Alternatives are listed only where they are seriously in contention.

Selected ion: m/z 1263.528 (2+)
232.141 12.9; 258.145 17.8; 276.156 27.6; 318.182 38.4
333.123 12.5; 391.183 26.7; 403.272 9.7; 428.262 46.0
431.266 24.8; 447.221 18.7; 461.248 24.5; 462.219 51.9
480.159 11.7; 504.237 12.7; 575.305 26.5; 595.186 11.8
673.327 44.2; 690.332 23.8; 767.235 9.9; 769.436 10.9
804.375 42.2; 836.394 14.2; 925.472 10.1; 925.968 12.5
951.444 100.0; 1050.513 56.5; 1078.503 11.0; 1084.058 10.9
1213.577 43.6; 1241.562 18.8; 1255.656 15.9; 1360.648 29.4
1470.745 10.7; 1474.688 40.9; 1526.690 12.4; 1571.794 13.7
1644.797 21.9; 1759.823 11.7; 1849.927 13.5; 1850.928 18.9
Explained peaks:
- y2 +EK, 276.16
- y3 +D, 391.18
- y4 +A, 462.22
- y5 +I, 575.31
- y6 +D, 690.33
- y7 +N, 804.38
- y8 +F, 951.44
- y9 +V, 1050.51
- y10 +Y, 1213.58
- y11 +F, 1360.65
- y12 +N, 1474.69
- y14 +GL, 1644.80
- y15 +D, 1759.82
- b3 +AM[+15.9949]N, 333.12
- b4 +M[+15.9949], 480.16
- b5 +D, 595.19
- b7 +GD, 767.24
- y2-H2O, 258.15
Proposed sequence: AM[+15.9949]NM[+15.9949]DGDDGLNFYVFNDIADEK
Conf.: 0.99
Modified residues: oxidation on M2 and oxidation on M4 | Elemental formula: C107H156N26O41S2 | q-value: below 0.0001

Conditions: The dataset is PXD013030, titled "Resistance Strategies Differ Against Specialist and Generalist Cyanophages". Sample conditions: organism: Synechococcus; treatment: cyanophage infection. The proteins were cleaved with trypsin. Acquisition: HCD on Q Exactive.